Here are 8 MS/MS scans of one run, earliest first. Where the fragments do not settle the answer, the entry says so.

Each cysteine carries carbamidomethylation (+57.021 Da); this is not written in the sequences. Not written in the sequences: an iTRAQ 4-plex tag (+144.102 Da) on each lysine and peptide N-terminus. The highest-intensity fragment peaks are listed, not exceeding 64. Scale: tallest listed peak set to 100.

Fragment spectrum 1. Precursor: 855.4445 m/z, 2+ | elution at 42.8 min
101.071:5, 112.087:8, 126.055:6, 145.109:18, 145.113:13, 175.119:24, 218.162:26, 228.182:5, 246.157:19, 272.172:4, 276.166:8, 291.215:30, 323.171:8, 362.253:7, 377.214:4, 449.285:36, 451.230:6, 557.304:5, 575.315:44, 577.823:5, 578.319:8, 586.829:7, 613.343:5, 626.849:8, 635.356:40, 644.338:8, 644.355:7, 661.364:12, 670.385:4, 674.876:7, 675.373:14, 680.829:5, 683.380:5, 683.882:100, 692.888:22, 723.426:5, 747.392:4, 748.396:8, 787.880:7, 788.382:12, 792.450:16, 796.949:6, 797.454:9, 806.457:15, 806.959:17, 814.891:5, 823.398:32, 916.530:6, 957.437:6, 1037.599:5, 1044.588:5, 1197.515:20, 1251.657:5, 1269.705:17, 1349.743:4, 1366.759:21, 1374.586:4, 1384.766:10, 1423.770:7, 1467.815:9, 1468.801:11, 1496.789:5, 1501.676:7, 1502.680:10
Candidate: TPPQQKS(ph)PTTTR
Estimated confidence: confident
Source protein: DENN domain-containing protein 5B (Dennd5b, A2RSQ0)
Peak annotations: 683.88 y11-H3PO4++, 575.32 y5, 635.36 y10-H3PO4++, 218.16 a1, 175.12 y1, 1366.76 y11-H3PO4, 246.16 b1, 145.11 tag ion, 806.96 precursor-H3PO4++ M+1, 1269.71 y10-H3PO4, 806.46 precursor-H3PO4++, 323.17 int PPQ, 276.17 y2, 644.34 y6-H3PO4, 112.09 imm. R-NH3, 586.83 y9-H3PO4++, 451.23 int PPQQ, 916.53 y7-H3PO4, 723.43 int PPQQK, 557.30 y5-H2O, 1037.60 b7-H3PO4, 101.07 imm. Q, 1044.59 y8-H3PO4, 377.21 y3

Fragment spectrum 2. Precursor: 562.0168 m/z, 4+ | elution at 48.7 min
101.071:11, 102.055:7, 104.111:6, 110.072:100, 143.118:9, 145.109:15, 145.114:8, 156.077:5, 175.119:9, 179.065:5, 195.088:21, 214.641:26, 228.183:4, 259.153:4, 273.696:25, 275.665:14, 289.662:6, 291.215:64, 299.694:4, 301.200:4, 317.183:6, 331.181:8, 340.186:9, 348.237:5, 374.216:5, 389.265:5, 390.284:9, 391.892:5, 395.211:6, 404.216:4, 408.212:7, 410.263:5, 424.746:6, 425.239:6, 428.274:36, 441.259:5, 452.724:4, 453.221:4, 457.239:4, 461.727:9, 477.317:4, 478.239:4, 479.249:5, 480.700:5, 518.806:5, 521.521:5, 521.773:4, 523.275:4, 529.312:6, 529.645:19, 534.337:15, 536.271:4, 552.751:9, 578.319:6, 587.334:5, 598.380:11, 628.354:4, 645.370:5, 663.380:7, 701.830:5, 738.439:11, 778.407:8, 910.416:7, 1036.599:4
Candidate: HGS(ph)AGTSGEHGLQGM(ox)GLHK
Estimated confidence: fairly confident
Source protein: Ataxin-1 (Atxn1, P54254)
Peak annotations: 110.07 imm. H, 291.22 y1, 428.27 y2, 214.64 y2++, 195.09 int HG, 145.11 tag ion, 101.07 imm. Q, 738.44 y6-CH4SO, 598.38 y4, 552.75 b11-H3PO4++, 102.06 imm. E, 910.42 b9-H3PO4, 408.21 b3-H3PO4, 701.83 b14-H3PO4++, 479.25 b4-H3PO4, 410.26 y2-H2O, 457.24 y7-NH3++, 1036.60 y9-CH4SO, 299.69 y4++, 536.27 b5-H3PO4

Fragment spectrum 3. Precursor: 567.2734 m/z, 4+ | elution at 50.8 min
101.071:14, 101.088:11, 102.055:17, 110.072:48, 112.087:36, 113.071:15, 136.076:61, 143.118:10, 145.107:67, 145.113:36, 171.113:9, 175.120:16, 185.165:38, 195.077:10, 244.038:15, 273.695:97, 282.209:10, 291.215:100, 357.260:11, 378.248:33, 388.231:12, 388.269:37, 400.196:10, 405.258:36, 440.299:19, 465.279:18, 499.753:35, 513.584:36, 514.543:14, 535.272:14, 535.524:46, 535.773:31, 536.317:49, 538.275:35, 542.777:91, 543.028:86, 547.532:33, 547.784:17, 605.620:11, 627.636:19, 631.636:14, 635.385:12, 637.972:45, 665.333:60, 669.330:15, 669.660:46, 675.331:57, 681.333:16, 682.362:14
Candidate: LVT(ph)GDRNNSSCRNYNK
Estimated confidence: leaning
Close rivals: LVTGDRNNSS(ph)CRNYNK - doubtful; LVTGDRNNS(ph)SCRNYNK - doubtful
The peaks do not settle the modification site.
Source protein: Gap junction alpha-1 protein (Gja1, P23242)
Peak annotations for the first candidate: 291.22 y1, 542.78 precursor-H3PO4++++, 543.03 precursor-H3PO4++++ M+1, 136.08 imm. Y, 665.33 y4-NH3, 405.26 y2, 112.09 imm. R-NH3, 499.75 y6++, 538.28 b3, 440.30 b3-H3PO4, 682.36 y4, 388.23 y2-NH3, 357.26 b2

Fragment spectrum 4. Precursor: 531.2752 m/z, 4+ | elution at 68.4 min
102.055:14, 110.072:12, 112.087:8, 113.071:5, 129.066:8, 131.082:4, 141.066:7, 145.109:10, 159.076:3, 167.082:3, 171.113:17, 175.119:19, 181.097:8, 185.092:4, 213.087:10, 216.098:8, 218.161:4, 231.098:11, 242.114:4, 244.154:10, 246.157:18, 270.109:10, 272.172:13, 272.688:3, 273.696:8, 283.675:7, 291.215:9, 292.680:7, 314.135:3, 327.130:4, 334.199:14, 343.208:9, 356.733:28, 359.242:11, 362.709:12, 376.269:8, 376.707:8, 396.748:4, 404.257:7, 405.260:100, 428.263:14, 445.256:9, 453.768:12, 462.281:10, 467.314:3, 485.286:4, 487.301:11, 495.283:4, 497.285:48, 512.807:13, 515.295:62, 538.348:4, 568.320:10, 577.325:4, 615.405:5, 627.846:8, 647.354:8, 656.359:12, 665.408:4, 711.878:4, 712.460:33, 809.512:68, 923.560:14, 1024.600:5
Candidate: TLS(ph)SPTGTETNPPKAPR
Estimated confidence: tentative
Close rivals: TLSS(ph)PTGTETNPPKAPR - doubtful
The peaks do not settle the modification site.
Source protein: Cordon-bleu protein-like 1 (Cobll1, Q3UMF0)
Peak annotations for the first candidate: 405.26 y6++, 809.51 y6, 515.30 b4-H3PO4, 712.46 y5, 356.73 y5++, 175.12 y1, 246.16 b1, 428.26 b3-H3PO4, 102.06 imm. E, 923.56 y7, 512.81 y8++, 272.17 y2, 656.36 y11++, 453.77 y7-NH3++, 359.24 b2, 231.10 int TE, 145.11 tag ion, 568.32 y9-H2O++, 213.09 int TE-H2O, 462.28 y7++, 343.21 y3, 112.09 imm. R-NH3, 647.35 y11-H2O++, 216.10 int TN, 627.85 y10++, 141.07 int TG-H2O, 1024.60 y8, 615.41 y4, 218.16 a1, 131.08 int TG-CO, 538.35 int PPKA, 185.09 int SP, 577.33 y9++, 396.75 y6-NH3++, 159.08 int TG, 467.31 int PPK, 167.08 int SP-H2O

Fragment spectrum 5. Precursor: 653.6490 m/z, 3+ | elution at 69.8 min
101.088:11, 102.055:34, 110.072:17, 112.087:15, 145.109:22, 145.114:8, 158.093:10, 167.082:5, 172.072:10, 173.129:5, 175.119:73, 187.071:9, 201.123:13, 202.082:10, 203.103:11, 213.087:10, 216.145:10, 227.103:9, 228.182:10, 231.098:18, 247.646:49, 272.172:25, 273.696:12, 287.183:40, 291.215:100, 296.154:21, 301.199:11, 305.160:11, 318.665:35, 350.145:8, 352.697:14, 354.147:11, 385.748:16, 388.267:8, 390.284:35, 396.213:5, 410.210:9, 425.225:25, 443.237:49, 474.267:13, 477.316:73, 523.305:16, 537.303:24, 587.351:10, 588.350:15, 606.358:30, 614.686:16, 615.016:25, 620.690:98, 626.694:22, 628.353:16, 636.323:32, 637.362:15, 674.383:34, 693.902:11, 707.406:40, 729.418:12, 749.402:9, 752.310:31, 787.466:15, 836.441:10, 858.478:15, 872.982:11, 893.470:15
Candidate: AASS(ph)PNLSNGETESVK
Estimated confidence: fairly confident
Close rivals: AAS(ph)SPNLSNGETESVK - doubtful
The peaks do not settle the modification site.
Peak annotations for the first candidate: 291.22 y1, 477.32 y3, 443.24 b4-H3PO4, 707.41 y5, 287.18 b2, 390.28 y2, 102.06 imm. E, 752.31 b6, 606.36 y4, 145.11 tag ion, 588.35 y4-H2O, 893.47 y7, 836.44 y6, 216.15 b1, 410.21 y6-NH3++

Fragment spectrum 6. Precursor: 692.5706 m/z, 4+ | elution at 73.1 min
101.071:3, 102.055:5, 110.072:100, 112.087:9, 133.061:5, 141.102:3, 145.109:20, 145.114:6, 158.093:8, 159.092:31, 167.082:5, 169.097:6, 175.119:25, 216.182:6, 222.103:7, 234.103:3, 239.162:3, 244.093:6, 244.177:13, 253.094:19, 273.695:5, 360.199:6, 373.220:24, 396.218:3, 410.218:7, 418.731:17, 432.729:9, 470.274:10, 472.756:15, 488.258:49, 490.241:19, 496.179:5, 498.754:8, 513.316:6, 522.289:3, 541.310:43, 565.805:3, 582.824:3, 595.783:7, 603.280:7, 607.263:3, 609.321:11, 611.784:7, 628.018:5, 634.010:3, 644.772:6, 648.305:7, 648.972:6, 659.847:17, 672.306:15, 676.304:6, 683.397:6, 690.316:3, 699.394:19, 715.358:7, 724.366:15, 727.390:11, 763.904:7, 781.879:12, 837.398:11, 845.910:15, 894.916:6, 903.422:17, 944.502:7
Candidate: VEPAWHDQDETSSVKS(ph)DGAGGAR
Estimated confidence: confident
Source protein: La-related protein 1 (Larp1, Q6ZQ58)
Peak annotations: 110.07 imm. H, 488.26 y6, 541.31 b4, 159.09 imm. W, 175.12 y1, 373.22 b2, 145.11 tag ion, 490.24 b7++, 253.09 int HD, 699.39 a5, 659.85 y13-H3PO4++, 903.42 y17-H3PO4++, 672.31 y8-H3PO4, 724.37 y14-H3PO4++, 472.76 y9-H3PO4++, 845.91 y16-H3PO4++, 244.18 b1, 781.88 y15-H3PO4++, 727.39 b5, 609.32 y12-H3PO4++, 470.27 b3, 112.09 imm. R-NH3, 432.73 b6++, 158.09 y1-NH3, 611.78 b9++, 944.50 y9-H3PO4, 603.28 y7, 216.18 a1, 360.20 y4, 169.10 int PA, 513.32 a4, 676.30 b10++, 244.09 int DQ, 102.06 imm. E, 496.18 int HDQD, 522.29 y10-H3PO4++, 607.26 int PAWHD, 101.07 imm. Q, 565.81 y11-H3PO4++, 141.10 int PA-CO

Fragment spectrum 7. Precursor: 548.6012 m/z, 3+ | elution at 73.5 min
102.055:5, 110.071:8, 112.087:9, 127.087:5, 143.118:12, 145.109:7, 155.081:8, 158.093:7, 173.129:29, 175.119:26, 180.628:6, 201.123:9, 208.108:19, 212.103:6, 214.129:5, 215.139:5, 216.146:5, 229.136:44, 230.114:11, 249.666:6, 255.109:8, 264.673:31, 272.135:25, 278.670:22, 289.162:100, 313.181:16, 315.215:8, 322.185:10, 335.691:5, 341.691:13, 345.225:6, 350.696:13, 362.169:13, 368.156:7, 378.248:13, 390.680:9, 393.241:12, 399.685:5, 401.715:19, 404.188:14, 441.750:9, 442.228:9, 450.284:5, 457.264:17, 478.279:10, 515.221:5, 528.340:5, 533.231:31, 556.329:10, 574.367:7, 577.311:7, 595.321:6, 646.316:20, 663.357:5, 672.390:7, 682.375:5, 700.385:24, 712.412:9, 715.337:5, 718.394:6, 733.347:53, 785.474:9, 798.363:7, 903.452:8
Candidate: RSS(ph)VSGISLEDNR
Estimated confidence: fairly confident
Close rivals: RS(ph)SVSGISLEDNR - doubtful
The peaks do not settle the modification site.
Source protein: PDZ and LIM domain protein 4 (Pdlim4, P70271)
Peak annotations for the first candidate: 289.16 y2, 733.35 y6, 229.14 b3-H3PO4++, 533.23 y4, 173.13 int IS-CO, 175.12 y1, 272.14 y2-NH3, 700.39 b6-H3PO4, 278.67 b4-H3PO4++, 646.32 y5, 457.26 b3-H3PO4, 404.19 y3, 350.70 b6-H3PO4++, 362.17 b5-H2O++, 556.33 b4-H3PO4, 322.19 b5-H3PO4++, 201.12 int IS, 112.09 imm. R-NH3, 390.68 b6-H2O++, 903.45 y8, 158.09 y1-NH3, 145.11 tag ion, 798.36 b6, 399.69 b6++, 515.22 y4-H2O, 715.34 y6-H2O, 102.06 imm. E

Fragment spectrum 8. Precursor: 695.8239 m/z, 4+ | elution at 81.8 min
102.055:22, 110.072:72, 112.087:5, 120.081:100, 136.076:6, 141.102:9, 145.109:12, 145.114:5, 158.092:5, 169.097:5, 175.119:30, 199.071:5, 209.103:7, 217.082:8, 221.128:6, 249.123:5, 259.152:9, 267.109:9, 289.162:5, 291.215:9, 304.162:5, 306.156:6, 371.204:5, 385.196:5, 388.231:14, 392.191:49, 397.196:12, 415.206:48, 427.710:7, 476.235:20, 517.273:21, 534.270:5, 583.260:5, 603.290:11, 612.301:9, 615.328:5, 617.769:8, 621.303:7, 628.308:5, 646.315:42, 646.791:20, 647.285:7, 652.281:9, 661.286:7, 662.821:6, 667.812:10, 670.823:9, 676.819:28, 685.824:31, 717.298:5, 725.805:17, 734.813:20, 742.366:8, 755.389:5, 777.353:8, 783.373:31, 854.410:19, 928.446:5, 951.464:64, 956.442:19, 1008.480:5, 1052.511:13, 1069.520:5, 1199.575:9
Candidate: NSS(ph)PRSPTNSSEIFTPAHEENVR
Estimated confidence: leaning
Close rivals: NS(ph)SPRSPTNSSEIFTPAHEENVR - doubtful; NSSPRS(ph)PTNSSEIFTPAHEENVR - doubtful
The peaks do not settle the modification site.
Source protein: Mapk-regulated corepressor-interacting protein 1 (Mcrip1, Q3UGS4)
Peak annotations for the first candidate: 120.08 imm. F, 110.07 imm. H, 951.46 y8, 392.19 y6++, 415.21 b3-H3PO4, 646.32 y5, 783.37 y6, 685.82 b12-H3PO4++, 175.12 y1, 102.06 imm. E, 517.27 y4, 734.81 b12++, 476.24 y8++, 854.41 y7, 725.81 b12-H2O++, 388.23 y3, 1052.51 y9, 145.11 tag ion, 141.10 int PA-CO, 259.15 b1, 1199.58 y10, 267.11 int HE, 742.37 b13-H3PO4++, 617.77 b10-H2O++, 217.08 int SE, 661.29 b11-H2O++, 427.71 y7++, 621.30 b11-H3PO4++, 209.10 int AH, 221.13 int FT-CO, 306.16 int PAH, 371.20 y3-NH3, 534.27 b9-H3PO4++, 199.07 int SE-H2O, 112.09 imm. R-NH3, 249.12 int FT, 169.10 int PA, 755.39 b6-H3PO4, 583.26 b9++, 628.31 y5-H2O, 158.09 y1-NH3

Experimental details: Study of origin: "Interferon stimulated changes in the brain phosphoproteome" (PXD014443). Organism of origin: Mus musculus. Sample details: material: primary astrocytes; extract: singly phosphorylated peptides; fraction: 2. The digesting enzyme was trypsin. These spectra were measured on Q Exactive.